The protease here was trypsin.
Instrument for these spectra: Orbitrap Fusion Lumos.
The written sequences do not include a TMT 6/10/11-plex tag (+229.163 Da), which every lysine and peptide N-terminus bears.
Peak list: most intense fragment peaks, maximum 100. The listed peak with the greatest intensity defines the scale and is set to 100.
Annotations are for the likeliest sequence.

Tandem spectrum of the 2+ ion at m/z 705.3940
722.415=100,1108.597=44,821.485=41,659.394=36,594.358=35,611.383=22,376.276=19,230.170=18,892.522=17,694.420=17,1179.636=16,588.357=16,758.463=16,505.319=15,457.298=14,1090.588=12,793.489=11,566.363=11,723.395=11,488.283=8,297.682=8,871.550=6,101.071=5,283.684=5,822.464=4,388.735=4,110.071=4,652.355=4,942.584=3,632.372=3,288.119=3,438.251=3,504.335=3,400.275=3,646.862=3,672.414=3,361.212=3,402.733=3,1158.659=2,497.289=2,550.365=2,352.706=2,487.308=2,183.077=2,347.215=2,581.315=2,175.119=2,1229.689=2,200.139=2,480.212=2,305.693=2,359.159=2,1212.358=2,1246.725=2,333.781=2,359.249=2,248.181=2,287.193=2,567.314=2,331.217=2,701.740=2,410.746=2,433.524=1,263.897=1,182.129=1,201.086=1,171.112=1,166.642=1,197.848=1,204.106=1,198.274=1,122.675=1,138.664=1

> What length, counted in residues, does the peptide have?
It contains 12 residues.

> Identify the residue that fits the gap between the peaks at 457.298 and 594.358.
With a residue mass of 137.059, histidine (H) matches the gap of 137.060.

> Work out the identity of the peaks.
287.19 b1 +G, 400.28 b2 +L, 457.30 b3 +G, 594.36 b4 +H, 722.42 b5 +Q, 821.49 b6 +V, 892.52 b7 +A, 497.29 b8^2+ +T, 1108.60 b9 +D, 1179.64 b10 +A, 646.86 b11^2+ +L, 402.73 b6-NH3^2+, 438.25 b7-NH3^2+, 488.28 b8-H2O^2+, 1090.59 b9-H2O, 581.32 b10-H2O^2+, 566.36 a4, 694.42 a5, 793.49 a6, 171.11 int LG, 288.12 int ATD, 359.16 int ATDA, 101.07 imm Q, 110.07 imm H, 230.17 cleaved tag

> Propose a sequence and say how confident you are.
GLGHQVATDALV
Conf.: 90%

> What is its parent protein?
RNA-splicing ligase RtcB homolog (RTCB, A0A8C0RZD5), residues 264 to 275.